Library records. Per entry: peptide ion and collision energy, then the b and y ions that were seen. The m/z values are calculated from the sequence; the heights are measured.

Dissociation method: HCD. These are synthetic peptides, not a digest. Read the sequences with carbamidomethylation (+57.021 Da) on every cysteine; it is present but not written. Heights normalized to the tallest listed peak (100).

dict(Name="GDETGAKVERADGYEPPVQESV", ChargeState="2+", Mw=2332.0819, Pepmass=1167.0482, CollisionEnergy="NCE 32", mz_array=[1871.8770,1675.7559,1674.7970,1578.7030,1575.7285,1449.6605,1229.5757,1108.5088,1064.9927,1000.4714,936.4421,887.4105,886.9080,838.3815,789.8552,758.3679,755.3934,658.3406,531.2045,462.2195,205.1183], intensity_array=[5,5,4,57,4,5,21,9,14,15,14,8,10,18,4,5,100,8,3,6,7], ann=["b18","b16","y15","b15","y14","b14","b12","b21^2+","b20^2+","b19^2+","b18^2+","b9","b17^2+","b16^2+","b15^2+","b8","y7","y6","b6","y4","y2"])

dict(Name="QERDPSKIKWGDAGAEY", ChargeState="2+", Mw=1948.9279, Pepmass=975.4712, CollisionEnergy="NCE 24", mz_array=[1440.7230,1421.7059,1268.6746,1109.5262,1082.5953,996.4421,954.5003,884.9343,868.3472,846.9207,841.4163,820.4130,784.8944,756.3837,720.8651,682.2679,663.3517,634.8409,529.2365,510.2195,414.2096], intensity_array=[11,50,11,9,26,30,16,72,28,13,6,33,11,22,36,11,5,3,100,17,4], ann=["b12","y13","b10","y10","b9","y9","b8","b16^2+","y8","y15^2+","b7","b15^2+","b14^2+","b13^2+","b12^2+","y7","b11^2+","b10^2+","b4","y5","b3"])

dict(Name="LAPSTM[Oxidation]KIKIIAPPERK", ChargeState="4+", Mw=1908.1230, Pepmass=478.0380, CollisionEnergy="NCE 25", mz_array=[1099.6544,1051.6622,986.5703,923.5673,863.0082,814.4818,810.4832,770.9658,720.4420,697.3992,646.9243,642.3914,626.3621,599.3536,582.8768,575.6746,550.3308,543.3237,529.3093,526.3348,514.3130,493.7888,493.2986,480.6304,462.2873,460.9476,432.2565,428.5967,405.7452,388.9203,367.2230,351.2256,349.2032,329.5283,313.6847,303.2139,282.1812,265.1583,185.1284,152.1106,147.1128], intensity_array=[1,1,1,1,1,1,2,1,1,4,1,1,11,7,1,69,24,4,10,1,1,2,1,1,2,1,100,1,1,1,1,1,2,1,16,1,1,1,18,1,1], ann=["b10","y9","b9","y8","y15^2+","y14^2+","y7","y13^2+","y12^2+","y6","y11^2+","b12^2+","y5","y16^3+","y10^2+","y15^3+","b10^2+","y14^3+","y4","y9^2+","y13^3+","b9^2+","b14^3+","y12^3+","y8^2+","b13^3+","y3","b12^3+","y7^2+","y10^3+","b10^3+","y9^3+","y6^2+","b9^3+","y5^2+","y2","b3","y4^2+","b2","y2^2+","y1"])

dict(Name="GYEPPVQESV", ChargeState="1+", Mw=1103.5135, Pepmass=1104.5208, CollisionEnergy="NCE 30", mz_array=[900.4098,771.3672,755.3934,658.3406,643.3086,462.2195,350.1347,221.0921], intensity_array=[5,10,100,7,5,4,3,6], ann=["b8","b7","y7","y6","b6","y4","b3","b2"])

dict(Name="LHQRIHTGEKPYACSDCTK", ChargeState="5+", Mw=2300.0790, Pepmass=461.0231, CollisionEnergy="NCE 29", mz_array=[770.2808,631.9724,610.2501,600.8334,564.6193,536.7859,523.2181,511.2758,487.5967,472.2647,443.7539,408.1911,400.8914,393.2301,385.6440,251.1503,248.1605,204.5992,147.1128], intensity_array=[12,23,86,12,36,20,60,91,23,7,7,100,7,20,7,55,40,7,25], ann=["y6","b16^3+","y5","b10^2+","b14^3+","b9^2+","y4","b13^3+","b12^3+","b8^2+","b7^2+","y3","b10^3+","b6^2+","y6^2+","b2","y2","y3^2+","y1"])

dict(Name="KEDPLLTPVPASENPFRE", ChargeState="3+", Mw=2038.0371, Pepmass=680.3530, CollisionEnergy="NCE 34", mz_array=[1242.6113,1145.5586,1046.4901,993.5615,949.4374,894.4931,878.4003,797.4404,791.3682,696.3926,672.3331,662.3256,621.8093,583.3086,581.3293,573.2829,548.2827,545.8108,523.7487,497.2844,475.2223,470.2245,451.2299,447.7502,399.2238,373.1718,348.7000,331.6665,304.1616,292.1579,274.6450,258.1448,226.1186,148.0604], intensity_array=[5,2,100,26,27,2,44,54,11,27,1,30,1,23,1,1,42,2,88,1,2,5,4,3,9,13,3,1,5,1,5,2,1,6], ann=["y11","y10","y9","b9","y8","b8","y7","b7","y6","b6","y12^2+","y5","y11^2+","b5","b11^2+","y10^2+","y4","b10^2+","y9^2+","b9^2+","y8^2+","b4","y3","b8^2+","b7^2+","b3","b6^2+","y5^2+","y2","b5^2+","y4^2+","b2","y3^2+","y1"])

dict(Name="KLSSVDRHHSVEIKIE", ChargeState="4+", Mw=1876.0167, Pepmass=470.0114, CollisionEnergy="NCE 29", mz_array=[923.5057,818.4261,817.4666,808.9470,774.9101,744.8995,730.4345,688.3575,681.8599,631.3661,630.3457,623.8362,583.6478,577.3284,574.3020,546.2958,545.9531,539.6337,530.7859,516.9425,502.3235,496.9354,487.9318,477.7664,462.2565,459.2408,416.5667,416.2266,409.2369,393.7271,389.2395,383.2037,365.7209,354.1931,261.1445,242.1863,148.0604], intensity_array=[2,8,7,6,5,31,14,32,5,43,4,3,100,7,17,67,86,6,31,6,20,10,5,24,37,14,15,8,3,3,25,39,4,13,31,21,78], ann=["b8","y14^2+","y7","b14^2+","y13^2+","b13^2+","y6","b12^2+","y11^2+","y5","b6","b11^2+","y15^3+","b15^3+","b10^2+","y9^2+","y14^3+","b14^3+","b9^2+","y13^3+","y4","b13^3+","y12^3+","y8^2+","b8^2+","b12^3+","y10^3+","b11^3+","y7^2+","b7^2+","y3","b10^3+","y6^2+","b9^3+","y2","b2","y1"])

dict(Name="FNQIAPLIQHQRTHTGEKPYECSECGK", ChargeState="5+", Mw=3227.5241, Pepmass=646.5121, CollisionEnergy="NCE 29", mz_array=[1129.4288,909.4306,885.7516,853.4007,815.7060,778.0113,772.8214,740.2702,735.3251,689.6388,574.2984,565.2181,503.2613,390.1772,364.1649,262.1186,204.1343,147.1128], intensity_array=[25,52,100,36,22,40,6,17,21,21,4,30,7,39,20,64,13,14], ann=["y9","y23^3+","y22^3+","y21^3+","y20^3+","y19^3+","y13^2+","y6","y18^3+","y17^3+","b5","y9^2+","b4","b3","y3","b2","y2","y1"])

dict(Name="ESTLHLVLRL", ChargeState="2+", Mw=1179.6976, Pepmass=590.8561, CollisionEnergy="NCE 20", mz_array=[893.5091,863.5825,780.4250,750.4985,681.3566,613.4396,568.2725,526.3348,525.3087,500.3555,482.8188,432.2949,431.2137,401.2871,375.7529,318.1296,288.2030,217.0819], intensity_array=[7,6,10,49,20,40,25,27,100,27,20,8,10,18,15,10,13,2], ann=["b8","y7","b7","y6","b6","y5","b5","y9^2+","b9^2+","y4","y8^2+","y7^2+","b4","y3","y6^2+","b3","y2","b2"])

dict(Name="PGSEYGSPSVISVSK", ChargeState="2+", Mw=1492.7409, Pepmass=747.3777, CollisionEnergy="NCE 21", mz_array=[1396.6954,1347.6427,1260.6107,1252.6420,1123.5994,1074.5103,960.5360,903.5146,816.4825,678.2729,591.2409,534.2195,533.3293,420.2453,371.1561,333.2133,242.1135,234.1448,155.0815,147.1128], intensity_array=[13,11,13,10,52,27,100,21,76,33,20,58,23,39,57,9,23,45,14,26], ann=["y14","b14","b13","y12","y11","b11","y10","y9","y8","b7","b6","b5","y5","y4","b4","y3","b3","y2","b2","y1"])

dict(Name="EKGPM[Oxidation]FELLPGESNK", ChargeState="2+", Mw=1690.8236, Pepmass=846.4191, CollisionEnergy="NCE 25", mz_array=[1545.7253,1434.6934,1431.6825,1377.6719,1344.6504,1280.6191,1215.6078,1158.5863,1133.5837,1061.5336,986.5153,948.4495,857.4727,835.3655,781.8978,744.3887,717.8503,706.3229,689.3396,672.8289,631.3046,559.2545,534.2518,477.2303,348.1878,315.1663,261.1557,258.1448,147.1128], intensity_array=[1,12,1,3,3,2,1,1,7,24,7,5,10,3,11,17,14,2,14,1,100,1,4,4,15,5,6,5,4], ann=["b14","y13","b13","y12","b12","y11","b11","b10","y10","b9","y9","b8","y8","b7","y14^2+","y7","y13^2+","b6","y12^2+","b12^2+","y6","b5","y5","y4","y3","b3","y2","b2","y1"])

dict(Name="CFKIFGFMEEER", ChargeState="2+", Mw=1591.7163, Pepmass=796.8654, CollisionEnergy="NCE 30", mz_array=[1285.6245,1157.5295,1044.4456,897.3771,840.3557,696.3538,693.2872,643.3159,562.2467,549.2853,436.2013,308.1064,304.1616,175.1190], intensity_array=[18,60,100,56,16,12,5,27,6,37,22,30,12,17], ann=["y10","y9","y8","y7","y6","b5","y5","y10^2+","y4","b4","b3","b2","y2","y1"])

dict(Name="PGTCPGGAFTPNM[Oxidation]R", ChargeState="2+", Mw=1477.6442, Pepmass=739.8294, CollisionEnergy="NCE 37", mz_array=[1223.5295,1063.4989,966.4462,946.4088,909.4247,852.4033,781.3661,698.2927,634.2977,612.2684,533.2501,532.2531,416.1598,256.1292,175.1190,155.0815], intensity_array=[4,89,28,5,14,11,20,9,21,9,36,18,76,100,18,73], ann=["y11","y10","y9","b10","y8","y7","y6","b8","y5","y11^2+","y4","y10^2+","b4","b3","y1","b2"])

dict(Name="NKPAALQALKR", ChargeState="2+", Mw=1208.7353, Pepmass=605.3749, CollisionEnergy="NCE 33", mz_array=[967.6047,907.5359,870.5519,799.5148,728.4777,615.3937,595.3562,548.3535,487.3351,484.3060,435.7796,400.2610,303.2139,243.1452,175.1190], intensity_array=[100,1,6,7,5,4,1,4,2,41,2,1,2,12,6], ann=["y9","b9","y8","y7","y6","y5","b6","y10^2+","y4","y9^2+","y8^2+","y7^2+","y2","b2","y1"])